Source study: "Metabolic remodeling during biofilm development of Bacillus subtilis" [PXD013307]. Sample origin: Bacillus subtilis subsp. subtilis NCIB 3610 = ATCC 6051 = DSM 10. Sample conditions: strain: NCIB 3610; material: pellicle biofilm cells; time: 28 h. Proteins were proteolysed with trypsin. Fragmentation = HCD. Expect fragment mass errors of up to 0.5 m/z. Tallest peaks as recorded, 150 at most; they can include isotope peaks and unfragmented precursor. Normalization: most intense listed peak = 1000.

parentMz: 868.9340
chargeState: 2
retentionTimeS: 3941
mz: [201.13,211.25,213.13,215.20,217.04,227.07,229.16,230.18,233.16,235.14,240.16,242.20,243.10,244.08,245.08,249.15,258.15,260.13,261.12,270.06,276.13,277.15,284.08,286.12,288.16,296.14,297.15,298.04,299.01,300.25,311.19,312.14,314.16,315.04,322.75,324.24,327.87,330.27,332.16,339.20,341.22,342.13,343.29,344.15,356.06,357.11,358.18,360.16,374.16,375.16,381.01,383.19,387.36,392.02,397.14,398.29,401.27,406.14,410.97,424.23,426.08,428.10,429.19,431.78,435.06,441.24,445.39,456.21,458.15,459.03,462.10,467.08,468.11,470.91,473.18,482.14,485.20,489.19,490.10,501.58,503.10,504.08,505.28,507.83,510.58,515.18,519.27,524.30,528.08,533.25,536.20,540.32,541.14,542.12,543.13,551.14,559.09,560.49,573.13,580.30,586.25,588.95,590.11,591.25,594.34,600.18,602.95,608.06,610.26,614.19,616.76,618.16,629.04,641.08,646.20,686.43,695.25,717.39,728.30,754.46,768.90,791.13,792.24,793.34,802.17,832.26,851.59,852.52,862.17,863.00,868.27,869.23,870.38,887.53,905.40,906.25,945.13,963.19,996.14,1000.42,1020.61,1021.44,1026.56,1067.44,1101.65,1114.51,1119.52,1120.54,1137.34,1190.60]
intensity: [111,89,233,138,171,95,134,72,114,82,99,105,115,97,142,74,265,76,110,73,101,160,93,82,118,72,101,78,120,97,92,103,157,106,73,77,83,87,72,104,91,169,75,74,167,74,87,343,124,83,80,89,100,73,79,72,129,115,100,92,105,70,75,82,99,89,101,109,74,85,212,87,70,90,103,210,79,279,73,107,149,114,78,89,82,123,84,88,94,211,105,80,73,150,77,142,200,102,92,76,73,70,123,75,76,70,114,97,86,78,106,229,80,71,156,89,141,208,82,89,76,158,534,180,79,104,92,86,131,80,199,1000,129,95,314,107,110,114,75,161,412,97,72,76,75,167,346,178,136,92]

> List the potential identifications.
{"DPFEEVDLPYMLLR": "99%"}

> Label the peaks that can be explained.
b2 (213.13), y2 (288.16), a3 (332.16), b3-18 (342.13), b3 (360.16), y3 (401.27), b4 (489.19), b4 13C (490.10), b5-18 (600.18), b5 (618.16), y5 (695.25), b6 (717.39), y6 (792.24), y6 13C (793.34), b7 (832.26), y7 (905.40), y7 13C (906.25), y8 (1020.61), y8 13C (1021.44), y9 (1119.52), y9 13C (1120.54)

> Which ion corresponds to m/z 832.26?
The ion b7 gives the peak at m/z 832.26; it corresponds to the first 7 residues (DPFEEVD), charge 1+.